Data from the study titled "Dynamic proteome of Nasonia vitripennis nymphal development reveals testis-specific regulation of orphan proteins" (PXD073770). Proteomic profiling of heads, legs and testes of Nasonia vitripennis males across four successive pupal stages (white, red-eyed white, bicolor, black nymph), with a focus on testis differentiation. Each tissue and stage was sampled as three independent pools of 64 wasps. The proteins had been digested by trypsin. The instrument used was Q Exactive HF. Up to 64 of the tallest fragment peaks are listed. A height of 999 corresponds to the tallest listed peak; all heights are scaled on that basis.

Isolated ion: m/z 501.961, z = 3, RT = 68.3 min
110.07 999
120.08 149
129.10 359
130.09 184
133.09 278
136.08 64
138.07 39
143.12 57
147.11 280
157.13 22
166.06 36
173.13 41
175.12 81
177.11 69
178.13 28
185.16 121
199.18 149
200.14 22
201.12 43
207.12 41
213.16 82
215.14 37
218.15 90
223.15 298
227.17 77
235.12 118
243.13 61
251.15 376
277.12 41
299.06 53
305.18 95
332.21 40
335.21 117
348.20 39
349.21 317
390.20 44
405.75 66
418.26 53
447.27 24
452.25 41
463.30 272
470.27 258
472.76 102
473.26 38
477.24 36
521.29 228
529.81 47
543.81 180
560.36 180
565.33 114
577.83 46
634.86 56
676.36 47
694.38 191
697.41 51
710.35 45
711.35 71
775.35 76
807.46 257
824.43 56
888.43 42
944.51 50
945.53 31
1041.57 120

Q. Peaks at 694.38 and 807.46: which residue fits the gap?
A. Spacing 113.08 -> leucine or isoleucine (L/I), residue mass 113.08.

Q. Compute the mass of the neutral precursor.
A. The m/z less the proton mass (1.00728), all multiplied by 3, is 1502.861 Da.

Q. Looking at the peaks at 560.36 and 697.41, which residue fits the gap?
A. The peaks are 137.05 apart, matching histidine (H) with residue mass 137.06.

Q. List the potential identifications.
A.
1) HLVLPHLEFLSAK (99%)

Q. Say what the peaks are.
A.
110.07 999 imm. H
120.08 149 imm. F
129.10 359 y_1-18
130.09 184 y_1-17
133.09 278 ?
136.08 64 ?
138.07 39 ?
143.12 57 ?
147.11 280 y_1
157.13 22 ?
166.06 36 ?
173.13 41 ?
175.12 81 ?
177.11 69 ?
178.13 28 ?
185.16 121 internal-LV-28
199.18 149 ?
200.14 22 y_2-18
201.12 43 y_2-17
207.12 41 internal-PH-28
213.16 82 internal-LV
215.14 37 internal-LE-28
218.15 90 y_2
223.15 298 a_2
227.17 77 ?
235.12 118 internal-PH
243.13 61 internal-LE
251.15 376 b_2
277.12 41 internal-EF
299.06 53 ?
305.18 95 y_3
332.21 40 b_3-18
335.21 117 ?
348.20 39 ?
349.21 317 b_6^2
390.20 44 internal-LEF
405.75 66 b_7^2
418.26 53 y_4
447.27 24 internal-VLPH
452.25 41 ?
463.30 272 b_4
470.27 258 b_8^2
472.76 102 y_8^2
473.26 38 ?
477.24 36 ?
521.29 228 y_9^2
529.81 47 ?
543.81 180 b_9^2
560.36 180 b_5
565.33 114 y_5
577.83 46 y_10^2
634.86 56 b_11-18^2
676.36 47 y_6-18
694.38 191 y_6
697.41 51 b_6
710.35 45 ?
711.35 71 ?
775.35 76 ?
807.46 257 y_7
824.43 56 ?
888.43 42 ?
944.51 50 y_8
945.53 31 ?
1041.57 120 y_9